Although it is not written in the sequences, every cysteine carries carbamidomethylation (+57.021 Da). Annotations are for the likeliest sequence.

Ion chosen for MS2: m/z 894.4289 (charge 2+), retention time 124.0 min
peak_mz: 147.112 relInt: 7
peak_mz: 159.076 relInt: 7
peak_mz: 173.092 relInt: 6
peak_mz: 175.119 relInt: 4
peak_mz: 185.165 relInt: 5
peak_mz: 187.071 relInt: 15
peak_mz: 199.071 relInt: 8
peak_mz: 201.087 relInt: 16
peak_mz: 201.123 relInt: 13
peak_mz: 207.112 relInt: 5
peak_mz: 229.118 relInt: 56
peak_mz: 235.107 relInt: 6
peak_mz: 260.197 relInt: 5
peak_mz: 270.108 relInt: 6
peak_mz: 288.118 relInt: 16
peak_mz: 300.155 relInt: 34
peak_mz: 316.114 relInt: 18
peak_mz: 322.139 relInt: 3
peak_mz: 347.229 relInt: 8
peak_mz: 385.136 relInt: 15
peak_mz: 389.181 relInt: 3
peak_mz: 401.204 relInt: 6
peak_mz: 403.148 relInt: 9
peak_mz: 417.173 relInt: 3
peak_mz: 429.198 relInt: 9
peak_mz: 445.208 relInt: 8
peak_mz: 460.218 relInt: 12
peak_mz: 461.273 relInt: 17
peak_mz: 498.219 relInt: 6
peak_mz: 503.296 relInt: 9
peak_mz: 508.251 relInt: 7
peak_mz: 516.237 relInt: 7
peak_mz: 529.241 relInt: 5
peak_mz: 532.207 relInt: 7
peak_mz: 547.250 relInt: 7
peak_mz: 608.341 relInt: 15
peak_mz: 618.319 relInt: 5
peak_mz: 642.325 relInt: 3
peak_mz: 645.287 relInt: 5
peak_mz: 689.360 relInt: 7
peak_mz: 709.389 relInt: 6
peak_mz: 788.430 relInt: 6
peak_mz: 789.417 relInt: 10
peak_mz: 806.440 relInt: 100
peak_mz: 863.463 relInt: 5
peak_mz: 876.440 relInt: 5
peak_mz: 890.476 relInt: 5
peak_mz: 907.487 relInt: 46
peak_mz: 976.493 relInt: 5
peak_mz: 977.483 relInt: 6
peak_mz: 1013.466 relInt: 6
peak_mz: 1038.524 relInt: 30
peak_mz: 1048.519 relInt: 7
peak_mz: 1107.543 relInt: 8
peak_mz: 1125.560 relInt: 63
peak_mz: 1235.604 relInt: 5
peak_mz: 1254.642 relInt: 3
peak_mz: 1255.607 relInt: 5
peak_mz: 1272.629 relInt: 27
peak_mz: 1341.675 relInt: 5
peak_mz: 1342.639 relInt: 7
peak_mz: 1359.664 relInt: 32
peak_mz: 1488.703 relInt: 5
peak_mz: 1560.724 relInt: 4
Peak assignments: y(1)+ = 147.112 | y(2)+ = 260.197 | y(3)+ = 347.229 | y(4)+ = 461.273 | y(5)+ = 608.341 | y(6)+ = 709.389 | y(7)+ = 806.440 | y(8)+ = 907.487 | y(9)+ = 1038.524 | y(10)+ = 1125.560 | y(11)+ = 1272.629 | y(12)+ = 1359.664 | y(13)+ = 1488.703 | b(2)+ = 229.118 | b(3)+ = 300.155 | b(4)+ = 429.198 | y(7)-H2O+ = 788.430 | y(7)-NH3+ = 789.417 | y(10)-H2O+ = 1107.543 | y(11)-NH3+ = 1255.607 | y(12)-NH3+ = 1342.639 | b(5)-H2O+ = 498.219 | b(6)-H2O+ = 645.287 | a(2)+ = 201.123 | a(4)+ = 401.204 | DA-CO internal = 159.076 | AE-CO internal = 173.092 | DA internal = 187.071 | AE internal = 201.087 | SF-CO internal = 207.112 | SF internal = 235.107 | AES-H2O internal = 270.108 | AES internal = 288.118 | DAE internal = 316.114 | SFS internal = 322.139 | DAES internal = 403.148 | PTFN internal = 460.218 | PTFNS internal = 547.250
Candidate: IDAESFSMTPTFNSLK
Chance of being right: 0.99
Molecular formula: C79H122N18O27S
Monoisotopic mass: 1786.8448 Da
Backbone bonds with an ion: 14 of 15
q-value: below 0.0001
Protein match: Transketolase (AZI86_04225, A0A150WP35)
Stretches of unproven order: I1-D2

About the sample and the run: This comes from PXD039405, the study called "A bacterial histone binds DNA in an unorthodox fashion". Experimental condition: organism: Bdellovibrio bacteriovorus; material: cells; extract: whole cell extract; method: Q Exactive, HCD, 120 min gradient. Protein digestion was performed with trypsin. The method of fragmentation was HCD.